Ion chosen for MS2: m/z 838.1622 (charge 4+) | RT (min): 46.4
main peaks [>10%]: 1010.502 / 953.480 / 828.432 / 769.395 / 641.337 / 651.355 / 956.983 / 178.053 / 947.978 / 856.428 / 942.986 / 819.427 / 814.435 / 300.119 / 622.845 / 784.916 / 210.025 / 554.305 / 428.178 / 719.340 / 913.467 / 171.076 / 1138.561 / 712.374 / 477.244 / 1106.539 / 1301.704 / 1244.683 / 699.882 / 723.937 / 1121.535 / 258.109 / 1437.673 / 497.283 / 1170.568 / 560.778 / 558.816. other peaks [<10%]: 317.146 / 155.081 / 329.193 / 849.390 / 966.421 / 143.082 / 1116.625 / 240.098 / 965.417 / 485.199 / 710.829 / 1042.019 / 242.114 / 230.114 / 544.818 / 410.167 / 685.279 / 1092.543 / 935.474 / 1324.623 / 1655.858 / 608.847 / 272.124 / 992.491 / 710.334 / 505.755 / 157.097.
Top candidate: (tmtpro)-GHRGFSGLQGPP(ox)GSP(ox)GSP(ox)GEQGPSGASGPAGPR [75%]
Marked peaks:
mz,ion
329.193,y3
497.283,y5
554.305,y6
641.337,y7
712.374,y8
769.395,y9
856.428,y10
953.480,y11
477.244,y11^2+
1010.502,y12
505.755,y12^2+
1138.561,y13
1324.623,y15
1437.673,y16
719.340,y16^2+
1116.625,b8
558.816,b8^2+
1244.683,b9
622.845,b9^2+
1301.704,b10
651.355,b10^2+
699.882,b11^2+
784.916,b13^2+
1655.858,b14
828.432,b14^2+
913.467,b16^2+
956.983,b17^2+
1042.019,b19^2+
1106.539,b20^2+
1170.568,b21^2+
935.474,y11-H2O
992.491,y12-H2O
1121.535,y13-NH3
560.778,y13-H2O^2+
710.334,y16-H2O^2+
710.829,y16-NH3^2+
819.427,b14-H2O^2+
947.978,b17-H2O^2+
143.082,int. P(ox)G-CO
155.081,int. GP
171.076,int. P(ox)G
230.114,int. EQ-CO
240.098,int. EQ-H2O
242.114,int. GPS
258.109,int. EQ
300.119,int. P(ox)GE
428.178,int. P(ox)GEQ
485.199,int. P(ox)GEQG

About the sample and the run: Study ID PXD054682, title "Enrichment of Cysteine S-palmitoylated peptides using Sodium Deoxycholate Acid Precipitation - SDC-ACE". Species listed for the study: Acyrthosiphon pisum and Mus musculus. Conditions of this sample: material: tissue membrane protein fraction (pooled TMT mix of six tissues); tmt channels: kidney, heart, brain, liver, brown adipose tissue, white adipose tissue (2 replicates each), tissue mixture; extract: SDC-ACE enriched de-palmitoylated peptides; method: TMTpro labelling, high pH RP fractionation, Orbitrap Exploris 480, HCD; fraction: high pH fraction 04. Proteins were digested with trypsin. Method used for fragmentation: HCD.